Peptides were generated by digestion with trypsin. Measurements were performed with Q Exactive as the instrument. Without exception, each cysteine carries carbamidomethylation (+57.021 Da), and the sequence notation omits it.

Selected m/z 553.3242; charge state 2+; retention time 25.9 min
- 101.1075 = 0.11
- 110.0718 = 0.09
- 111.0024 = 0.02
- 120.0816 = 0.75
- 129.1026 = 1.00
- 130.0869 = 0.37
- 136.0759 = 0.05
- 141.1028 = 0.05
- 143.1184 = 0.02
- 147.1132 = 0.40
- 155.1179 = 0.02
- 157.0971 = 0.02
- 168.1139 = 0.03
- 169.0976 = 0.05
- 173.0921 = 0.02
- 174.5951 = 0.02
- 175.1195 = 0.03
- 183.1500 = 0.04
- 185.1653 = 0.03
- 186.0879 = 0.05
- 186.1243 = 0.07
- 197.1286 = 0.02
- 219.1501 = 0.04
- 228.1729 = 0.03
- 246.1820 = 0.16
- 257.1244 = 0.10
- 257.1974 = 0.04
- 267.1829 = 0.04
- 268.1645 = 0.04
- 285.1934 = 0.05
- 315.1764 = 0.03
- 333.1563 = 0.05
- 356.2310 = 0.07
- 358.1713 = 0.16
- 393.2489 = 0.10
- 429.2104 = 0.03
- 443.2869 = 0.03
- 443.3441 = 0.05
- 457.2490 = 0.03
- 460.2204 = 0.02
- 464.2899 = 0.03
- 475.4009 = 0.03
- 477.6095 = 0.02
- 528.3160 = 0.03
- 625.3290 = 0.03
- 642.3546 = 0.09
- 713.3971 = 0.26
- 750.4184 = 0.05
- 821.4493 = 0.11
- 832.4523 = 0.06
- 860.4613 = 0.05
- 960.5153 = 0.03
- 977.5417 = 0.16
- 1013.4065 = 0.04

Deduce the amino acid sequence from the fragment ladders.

The precursor is at m/z 553.3242, its charge is 2+, and its neutral mass is 1104.634 Da.

Stepping through the y ions from the C-terminus, beginning from water plus a proton (19.018):
y1 147.1132: +128.0954 = K
y2 246.1820: +99.0688 = V
y3 393.2489: +147.0669 = F
y4 464.2899: +71.0410 = A
y ion 750.4184: +286.1285 = unidentified residues
y ion 821.4493: +71.0309 = A
y ion 977.5417: +156.0924 = a gap that could be R, or G + V
MH+ - last y ion: 128.10 = K

b ions: N-terminus first, starting mass one proton (1.007):
b2 186.1243: +185.1170 = a gap that could be G + K
b3 285.1934: +99.0691 = V
b4 356.2310: +71.0376 = A
b6 528.3160: +172.0850 = a gap that could be A + T
b7 642.3546: +114.0386 = N
b8 713.3971: +71.0425 = A
b9 860.4613: +147.0642 = F
Step from the last b ion to MH+ less water: 227.17 = a gap that could be K + V

From b 186.1243, y 977.5417 and the neutral mass: 57.02 = G

Sequence with mass gaps: KGVA<172.0850>NAFVK.

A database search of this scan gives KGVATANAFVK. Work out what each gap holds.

172.0850: TA, 172.085 by calculation
Total: 1104.629 Da calculated, 1104.634 Da from the precursor.

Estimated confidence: firm, 99%
Identified fragments:
101.11,a1
120.08,Imm-F
129.10,y1-H2O
130.09,y1-NH3
147.11,y1
157.10,internal-GV
168.11,b2-H2O
169.10,b2-NH3
173.09,internal-AT
186.09,internal-AN
186.12,b2
228.17,y2-H2O
246.18,y2
257.12,internal-ANA
257.20,a3
267.18,b3-H2O
268.16,b3-NH3
285.19,b3
333.16,internal-NAF
356.23,b4
358.17,internal-ATAN
393.25,y3
464.29,y4
528.32,b6
625.33,b7-NH3
642.35,b7
713.40,b8
750.42,y7
821.45,y8
860.46,b9
960.52,y10-NH3
977.54,y10